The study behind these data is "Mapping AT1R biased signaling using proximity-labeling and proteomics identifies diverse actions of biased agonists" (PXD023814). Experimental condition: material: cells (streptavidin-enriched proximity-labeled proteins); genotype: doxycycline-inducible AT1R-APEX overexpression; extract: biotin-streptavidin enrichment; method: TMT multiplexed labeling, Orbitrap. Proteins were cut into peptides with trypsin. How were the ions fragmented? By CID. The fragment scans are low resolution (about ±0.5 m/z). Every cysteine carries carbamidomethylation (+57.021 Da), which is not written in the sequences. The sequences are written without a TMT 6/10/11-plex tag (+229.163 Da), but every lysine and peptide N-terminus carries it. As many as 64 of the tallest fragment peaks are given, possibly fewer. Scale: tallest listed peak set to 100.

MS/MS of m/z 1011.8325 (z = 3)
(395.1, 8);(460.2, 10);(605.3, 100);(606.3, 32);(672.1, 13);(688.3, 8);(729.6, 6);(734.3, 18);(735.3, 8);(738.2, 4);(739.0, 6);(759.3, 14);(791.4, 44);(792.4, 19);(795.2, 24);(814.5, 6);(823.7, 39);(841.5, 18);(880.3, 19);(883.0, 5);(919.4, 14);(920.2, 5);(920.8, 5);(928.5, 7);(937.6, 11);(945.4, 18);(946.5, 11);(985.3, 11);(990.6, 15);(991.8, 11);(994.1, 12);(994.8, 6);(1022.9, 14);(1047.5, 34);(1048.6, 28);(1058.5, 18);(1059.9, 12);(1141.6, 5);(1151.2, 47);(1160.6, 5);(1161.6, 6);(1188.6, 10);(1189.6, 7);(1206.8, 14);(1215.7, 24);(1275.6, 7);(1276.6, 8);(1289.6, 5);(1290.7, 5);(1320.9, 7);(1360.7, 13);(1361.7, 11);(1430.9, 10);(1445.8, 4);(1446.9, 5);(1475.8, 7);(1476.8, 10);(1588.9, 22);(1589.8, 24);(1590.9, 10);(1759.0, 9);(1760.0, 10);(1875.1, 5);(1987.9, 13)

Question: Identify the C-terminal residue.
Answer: R, that is, arginine.

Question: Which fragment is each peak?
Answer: 395.1 y(3); 460.2 b(2) or y(8)²⁺; 605.3 y(5); 606.3 y(5) M+1; 688.3 b(4); 734.3 y(6); 735.3 y(6) M+1; 759.3 b(5); 791.4 y(7); 792.4 y(7) M+1; 814.5 b(13)-H2O²⁺; 823.7 b(13)²⁺; 880.3 b(14)²⁺; 919.4 y(8); 928.5 b(15)-H2O²⁺; 937.6 b(15)²⁺; 945.4 b(6); 946.5 b(6) M+1; 990.6 y(9); 994.1 b(16)²⁺; 1022.9 b(17)²⁺; 1047.5 y(10); 1048.6 y(10) M+1; 1058.5 b(18)²⁺; 1141.6 b(20)-H2O²⁺; 1160.6 y(11); 1188.6 b(8); 1189.6 b(8) M+1; 1275.6 y(12); 1289.6 b(9); 1290.7 b(9) M+1; 1360.7 b(10); 1361.7 b(10) M+1; 1445.8 y(14); 1446.9 y(14) M+1; 1475.8 b(11); 1588.9 b(12); 1589.8 b(12) M+1; 1759.0 b(14); 1760.0 b(14) M+1

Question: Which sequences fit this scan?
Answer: TEPMAWNETADLGLDIGAQGEPLGYR (near certain, 99%)

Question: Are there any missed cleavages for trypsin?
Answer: None were missed.

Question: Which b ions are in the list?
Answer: b4, b5, b6, b8, b9, b10, b11, b12, b13, b14, b15, b16, b17 and b18.

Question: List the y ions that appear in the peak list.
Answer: y3, y5, y6, y7, y8, y9, y10, y11, y12 and y14.